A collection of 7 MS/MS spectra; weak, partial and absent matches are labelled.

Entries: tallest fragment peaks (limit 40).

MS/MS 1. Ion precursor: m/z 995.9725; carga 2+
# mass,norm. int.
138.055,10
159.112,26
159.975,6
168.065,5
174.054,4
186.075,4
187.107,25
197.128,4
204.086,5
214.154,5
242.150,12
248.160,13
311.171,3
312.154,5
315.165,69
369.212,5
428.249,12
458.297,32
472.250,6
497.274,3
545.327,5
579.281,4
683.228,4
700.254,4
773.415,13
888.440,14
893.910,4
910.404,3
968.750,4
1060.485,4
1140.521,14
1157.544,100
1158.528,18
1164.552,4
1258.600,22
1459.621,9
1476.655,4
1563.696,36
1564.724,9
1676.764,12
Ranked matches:
- SVQLSW[Dioxidation]TPGDDNNSPITK 0.90
Explained peaks:
m/z 248.160: y2
m/z 458.297: y4
m/z 545.327: y5
m/z 773.415: y7
m/z 888.440: y8
m/z 1060.485: y10
m/z 1157.544: y11
m/z 579.281: y11^2
m/z 1258.600: y12
m/z 1476.655: y13
m/z 1563.696: y14
m/z 1676.764: y15
m/z 187.107: b2
m/z 315.165: b3
m/z 428.249: b4
m/z 1140.521: y11-NH3
m/z 1459.621: y13-NH3
m/z 893.910: y16-H2O^2
m/z 497.274: b5-H2O
m/z 159.112: a2
m/z 214.154: internal-QL-CO
m/z 242.150: internal-QL

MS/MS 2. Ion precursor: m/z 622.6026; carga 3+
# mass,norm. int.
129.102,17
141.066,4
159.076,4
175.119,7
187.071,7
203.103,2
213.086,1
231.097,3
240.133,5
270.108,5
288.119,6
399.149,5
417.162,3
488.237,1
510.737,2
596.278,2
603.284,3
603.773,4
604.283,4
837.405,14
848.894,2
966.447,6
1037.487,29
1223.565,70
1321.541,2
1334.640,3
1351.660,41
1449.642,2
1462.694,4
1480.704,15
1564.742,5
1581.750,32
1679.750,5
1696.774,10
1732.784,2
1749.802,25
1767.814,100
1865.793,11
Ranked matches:
- ADTEKWAEGGGHS[Phospho]RER 0.90
Explained peaks:
m/z 175.119: y1
m/z 1321.541: y11
m/z 1449.642: y12
m/z 187.071: b2
m/z 288.119: b3
m/z 417.162: b4
m/z 837.405: y8-H3PO4
m/z 966.447: y9-H3PO4
m/z 1037.487: y10-H3PO4
m/z 1223.565: y11-H3PO4
m/z 1351.660: y12-H3PO4
m/z 1480.704: y13-H3PO4
m/z 1581.750: y14-H3PO4
m/z 1696.774: y15-H3PO4
m/z 848.894: y15-H3PO4^2
m/z 270.108: b3-H2O
m/z 399.149: b4-H2O
m/z 159.076: a2
m/z 1865.793: p
m/z 203.103: internal-TE-CO
m/z 213.086: internal-TE-H2O
m/z 231.097: internal-TE

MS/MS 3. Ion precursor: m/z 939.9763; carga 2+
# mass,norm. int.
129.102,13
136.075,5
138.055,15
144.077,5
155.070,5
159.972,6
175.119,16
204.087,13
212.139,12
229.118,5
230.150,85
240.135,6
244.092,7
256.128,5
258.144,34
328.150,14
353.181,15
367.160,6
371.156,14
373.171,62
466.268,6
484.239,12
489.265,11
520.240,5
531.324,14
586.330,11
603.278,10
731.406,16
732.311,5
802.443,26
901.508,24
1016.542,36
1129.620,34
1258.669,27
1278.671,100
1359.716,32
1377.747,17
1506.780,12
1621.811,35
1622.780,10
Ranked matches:
- [Carbamidomethyl]-SLDFTELDVAAEKIDR 0.65
Explained peaks:
m/z 175.119: y1
m/z 531.324: y4
m/z 731.406: y6
m/z 802.443: y7
m/z 901.508: y8
m/z 1016.542: y9
m/z 1129.620: y10
m/z 1258.669: y11
m/z 1359.716: y12
m/z 1506.780: y13
m/z 1621.811: y14
m/z 258.144: b2
m/z 373.171: b3
m/z 520.240: b4
m/z 240.135: b2-H2O
m/z 603.278: b5-H2O
m/z 732.311: b6-H2O
m/z 230.150: a2
m/z 229.118: internal-LD

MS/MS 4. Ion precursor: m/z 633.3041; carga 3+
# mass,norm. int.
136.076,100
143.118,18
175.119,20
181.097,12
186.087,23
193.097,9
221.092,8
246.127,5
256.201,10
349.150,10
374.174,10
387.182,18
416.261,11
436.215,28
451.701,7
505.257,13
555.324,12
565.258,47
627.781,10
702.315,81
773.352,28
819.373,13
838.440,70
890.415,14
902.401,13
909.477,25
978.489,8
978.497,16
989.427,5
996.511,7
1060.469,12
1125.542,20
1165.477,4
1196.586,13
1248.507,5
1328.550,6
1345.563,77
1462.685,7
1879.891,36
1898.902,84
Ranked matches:
- [Carbamidomethyl]-LLRDPADASEAHESSSR 0.50
- LLRD[Carbamidomethyl]PADASEAHESSSR 0.20
The site of the modification is ambiguous.
Explained peaks for the first candidate:
m/z 175.119: y1
m/z 436.215: y4
m/z 565.258: y5
m/z 702.315: y6
m/z 773.352: y7
m/z 387.182: y7^2
m/z 902.401: y8
m/z 451.701: y8^2
m/z 989.427: y9
m/z 1060.469: y10
m/z 555.324: b4
m/z 838.440: b7
m/z 909.477: b8
m/z 996.511: b9
m/z 1125.542: b10
m/z 1196.586: b11
m/z 1462.685: b13
m/z 978.497: b9-H2O
m/z 143.118: a1
m/z 256.201: a2

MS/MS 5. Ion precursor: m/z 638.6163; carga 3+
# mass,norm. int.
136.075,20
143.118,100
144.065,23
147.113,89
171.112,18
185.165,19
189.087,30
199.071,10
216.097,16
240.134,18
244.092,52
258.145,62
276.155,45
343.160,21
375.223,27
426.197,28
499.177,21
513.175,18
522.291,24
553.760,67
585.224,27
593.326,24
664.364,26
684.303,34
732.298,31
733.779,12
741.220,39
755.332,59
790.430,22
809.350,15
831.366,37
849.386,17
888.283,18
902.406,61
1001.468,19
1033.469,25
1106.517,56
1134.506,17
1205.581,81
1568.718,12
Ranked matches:
- DTEEEDFHVDQVTTVK with a sodium ion in place of a proton (+21.982 Da) (unlocalised) 0.90
Explained peaks:
m/z 147.113: y1
m/z 790.430: y7
m/z 1568.718: y13
m/z 849.386: y14^2
m/z 741.220: b6
m/z 888.283: b7
m/z 513.175: b8^2
m/z 733.779: b12^2
m/z 199.071: b2-H2O
m/z 189.087: a2
m/z 343.160: internal-VDQ

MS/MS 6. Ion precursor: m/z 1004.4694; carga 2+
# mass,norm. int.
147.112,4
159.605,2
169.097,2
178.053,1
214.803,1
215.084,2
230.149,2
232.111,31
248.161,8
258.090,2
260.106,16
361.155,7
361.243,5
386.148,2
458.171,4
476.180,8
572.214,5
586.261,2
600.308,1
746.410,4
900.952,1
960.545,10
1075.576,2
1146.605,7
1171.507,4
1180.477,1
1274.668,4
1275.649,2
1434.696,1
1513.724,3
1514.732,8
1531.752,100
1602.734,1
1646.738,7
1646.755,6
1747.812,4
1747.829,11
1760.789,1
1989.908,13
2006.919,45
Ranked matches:
- C[Carbamidomethyl]VTDPC[Carbamidomethyl]QADTIRNDITK selected as M+1 0.99
Explained peaks:
m/z 147.112: y1
m/z 248.161: y2
m/z 361.243: y3
m/z 746.410: y6
m/z 960.545: y8
m/z 1075.576: y9
m/z 1146.605: y10
m/z 1274.668: y11
m/z 1434.696: y12
m/z 1531.752: y13
m/z 1646.755: y14
m/z 1747.829: y15
m/z 260.106: b2
m/z 361.155: b3
m/z 476.180: b4
m/z 230.149: y2-H2O
m/z 1513.724: y13-H2O
m/z 1514.732: y13-NH3
m/z 458.171: b4-H2O
m/z 232.111: a2
m/z 2006.919: p
m/z 258.090: internal-PC[Carbamidomethyl]
m/z 386.148: internal-PC[Carbamidomethyl]Q
m/z 572.214: internal-PC[Carbamidomethyl]QAD

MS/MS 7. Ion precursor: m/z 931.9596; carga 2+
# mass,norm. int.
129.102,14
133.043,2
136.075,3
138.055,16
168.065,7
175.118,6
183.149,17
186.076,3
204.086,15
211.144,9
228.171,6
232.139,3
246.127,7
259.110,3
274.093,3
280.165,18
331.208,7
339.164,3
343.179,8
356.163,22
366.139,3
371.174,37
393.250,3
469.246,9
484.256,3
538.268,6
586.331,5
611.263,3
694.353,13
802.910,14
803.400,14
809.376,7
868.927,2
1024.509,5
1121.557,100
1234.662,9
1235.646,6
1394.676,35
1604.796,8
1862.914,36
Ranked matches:
- [Formyl]-VMPIC[Carbamidomethyl]LPSKDYAEVGR 0.90
Explained peaks:
m/z 175.118: y1
m/z 232.139: y2
m/z 331.208: y3
m/z 694.353: y6
m/z 809.376: y7
m/z 1024.509: y9
m/z 1121.557: y10
m/z 1394.676: y12
m/z 1604.796: y14
m/z 802.910: y14^2
m/z 259.110: b2
m/z 356.163: b3
m/z 469.246: b4
m/z 611.263: b5-H2O
m/z 1862.914: p
m/z 183.149: internal-PI-CO
m/z 211.144: internal-PI
m/z 371.174: internal-PIC[Carbamidomethyl]
m/z 484.256: internal-PIC[Carbamidomethyl]L
m/z 133.043: imm C(cam)
m/z 136.075: imm Y

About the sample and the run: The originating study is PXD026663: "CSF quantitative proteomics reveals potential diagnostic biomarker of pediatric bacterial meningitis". The sample was sourced from Homo sapiens. Label-free proteomics of cerebrospinal fluid from children with bacterial meningitis, viral meningitis and non-infected hospital controls. The aim is to find proteins that distinguish bacterial meningitis from the other groups as diagnostic biomarkers. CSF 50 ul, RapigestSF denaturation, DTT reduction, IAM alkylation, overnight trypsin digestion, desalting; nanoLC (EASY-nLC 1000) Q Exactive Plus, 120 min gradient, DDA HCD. The peptides come from proteins digested with trypsin. Charge deconvolution was applied to those fragments whose charge was readable.